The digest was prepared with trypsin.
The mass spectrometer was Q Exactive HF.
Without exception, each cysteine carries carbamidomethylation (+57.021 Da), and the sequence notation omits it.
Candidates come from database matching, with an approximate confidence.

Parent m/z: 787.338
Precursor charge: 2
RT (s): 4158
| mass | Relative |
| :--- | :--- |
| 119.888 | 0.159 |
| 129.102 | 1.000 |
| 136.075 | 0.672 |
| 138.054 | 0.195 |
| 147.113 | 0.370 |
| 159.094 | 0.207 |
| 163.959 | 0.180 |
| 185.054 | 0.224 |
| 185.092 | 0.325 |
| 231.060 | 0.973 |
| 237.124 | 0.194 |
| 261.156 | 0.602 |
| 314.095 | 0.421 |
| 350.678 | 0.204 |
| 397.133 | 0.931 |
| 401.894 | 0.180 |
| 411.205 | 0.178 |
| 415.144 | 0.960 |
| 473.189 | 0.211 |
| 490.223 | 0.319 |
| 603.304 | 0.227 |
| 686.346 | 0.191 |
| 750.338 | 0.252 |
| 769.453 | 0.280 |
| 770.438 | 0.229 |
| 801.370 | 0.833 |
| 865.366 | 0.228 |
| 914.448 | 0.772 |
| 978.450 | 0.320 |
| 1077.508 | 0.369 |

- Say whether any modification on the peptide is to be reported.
  Yes, modified as follows: oxidation on M8.

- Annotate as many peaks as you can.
    147.113 y1
  261.156 y3
  490.223 y5
  603.304 y6
  750.338 y7
  865.366 y8
  978.450 y9
  231.060 b2
  129.102 y1-H2O
  473.189 y5-NH3
  686.346 y7-CH4SO
  801.370 y8-CH4SO
  914.448 y9-CH4SO
  1077.508 y10-CH4SO
  314.095 b3-H2O
  415.144 b4-H2O
  136.075 immonium Y

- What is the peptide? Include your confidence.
  DDTTYIDM[+15.9949]LNDGGK (near certain)

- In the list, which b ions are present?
  b2.

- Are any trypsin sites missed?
  Zero missed sites.

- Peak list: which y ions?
  y1, y3, y5, y6, y7, y8 and y9.

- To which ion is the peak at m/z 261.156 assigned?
  The ion y3 gives the peak at m/z 261.156; it corresponds to the last 3 residues (GGK), charge 1+.